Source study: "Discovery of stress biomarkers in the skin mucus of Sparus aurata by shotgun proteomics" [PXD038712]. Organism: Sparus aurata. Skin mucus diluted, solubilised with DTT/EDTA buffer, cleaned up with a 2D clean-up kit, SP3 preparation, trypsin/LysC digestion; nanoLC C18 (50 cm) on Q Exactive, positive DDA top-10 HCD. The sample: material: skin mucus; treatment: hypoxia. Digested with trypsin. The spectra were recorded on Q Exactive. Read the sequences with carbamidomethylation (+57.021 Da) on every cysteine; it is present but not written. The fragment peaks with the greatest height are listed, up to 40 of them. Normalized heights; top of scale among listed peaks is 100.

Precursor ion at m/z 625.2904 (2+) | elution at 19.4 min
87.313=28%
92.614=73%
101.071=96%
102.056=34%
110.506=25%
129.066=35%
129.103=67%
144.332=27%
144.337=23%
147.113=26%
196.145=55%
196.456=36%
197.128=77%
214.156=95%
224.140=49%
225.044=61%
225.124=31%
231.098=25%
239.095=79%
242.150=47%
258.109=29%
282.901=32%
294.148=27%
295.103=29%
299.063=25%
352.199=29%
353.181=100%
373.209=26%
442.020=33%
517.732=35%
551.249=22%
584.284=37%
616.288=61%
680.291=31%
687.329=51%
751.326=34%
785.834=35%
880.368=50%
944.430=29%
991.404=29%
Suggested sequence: QLQEAEEQM(ox)K [0.99]
PTMs: oxidation on M9 | Formula: C50H84N14O21S | Monoisotopic mass: 1248.5656 Da | Protein match: Si:dkey-29p10.4 (si:dkey-29p10.4, A0A671X430) | Precursor neutral mass: 1248.566 Da | Order taken from the database: Q1-L2, E7-Q8
Fragment matches:
101.07 a1
102.06 imm. E
129.10 y1-H2O
147.11 y1
214.16 a2
224.14 b2-H2O
225.12 b2-NH3
242.15 b2
258.11 QE internal
294.15 y2
352.20 b3-H2O
353.18 b3-NH3
551.25 y4
616.29 precursor-H2O²⁺
680.29 y5
687.33 y6-CH4SO
751.33 y6
880.37 y7
944.43 y8-CH4SO
991.40 y8-NH3